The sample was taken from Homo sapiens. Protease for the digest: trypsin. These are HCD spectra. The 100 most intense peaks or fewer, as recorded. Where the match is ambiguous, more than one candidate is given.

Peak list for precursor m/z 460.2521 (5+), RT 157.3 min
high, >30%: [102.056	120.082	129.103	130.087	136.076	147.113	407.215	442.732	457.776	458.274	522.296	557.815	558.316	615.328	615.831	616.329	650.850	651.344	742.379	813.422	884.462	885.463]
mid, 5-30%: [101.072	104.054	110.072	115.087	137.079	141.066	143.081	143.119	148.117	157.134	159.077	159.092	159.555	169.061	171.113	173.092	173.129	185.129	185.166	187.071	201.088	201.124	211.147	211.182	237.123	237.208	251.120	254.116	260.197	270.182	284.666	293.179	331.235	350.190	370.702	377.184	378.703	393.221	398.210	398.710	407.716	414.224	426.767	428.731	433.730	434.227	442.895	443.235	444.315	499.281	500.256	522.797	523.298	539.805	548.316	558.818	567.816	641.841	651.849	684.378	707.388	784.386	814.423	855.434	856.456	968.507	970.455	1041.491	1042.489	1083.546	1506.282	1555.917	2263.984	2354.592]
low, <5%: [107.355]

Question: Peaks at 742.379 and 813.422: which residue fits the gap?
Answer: It works out to 71.043, which fits alanine (A) (residue mass 71.037).

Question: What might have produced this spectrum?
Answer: GQRASLEAAIADAEQRGELAIK
Match probability: 99%

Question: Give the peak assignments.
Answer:
101.072: Imm-Q
102.056: Imm-E
115.087: int(AA-CO)
129.103: y1-H2O
130.087: y1-NH3
141.066: int(AS-H2O)
143.081: int(AA)
147.113: y1
148.117: y1 M+1
157.134: int(AI-CO)
159.077: int(AS)
169.061: b2-NH3
173.092: int(EA-CO)
173.129: int(SL-CO)
185.129: int(AI)
187.071: int(AD)
201.088: int(EA)
201.124: int(SL)
260.197: y2
331.235: y3
398.210: b8-H2O++
398.710: b8-H2O++ M+1
407.215: b8++
407.716: b8++ M+1
433.730: b9-H2O++
442.732: b9++
443.235: int(QRAS)
444.315: y4
457.776: y8++
458.274: y8++ M+1
499.281: b10++
500.256: b5
522.296: y9++
522.797: y9++ M+1
523.298: y9++ M+2
557.815: y10++
558.316: y10++ M+1
558.818: y10++ M+2
615.328: y11++
615.831: y11++ M+1
616.329: y11++ M+2
641.841: y12-H2O++
650.850: y12++
707.388: y13++
742.379: b7
813.422: b8
814.423: b8 M+1
884.462: b9
885.463: b9 M+1

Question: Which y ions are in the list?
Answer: y1, y2, y3, y4, y8, y9, y10, y11, y12 and y13.

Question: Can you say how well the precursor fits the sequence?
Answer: Theory gives m/z 460.2500; the error is then +4.6 ppm.

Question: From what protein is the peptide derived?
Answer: Keratin, type II cytoskeletal 8 (KRT8, P05787), residues 326 to 347.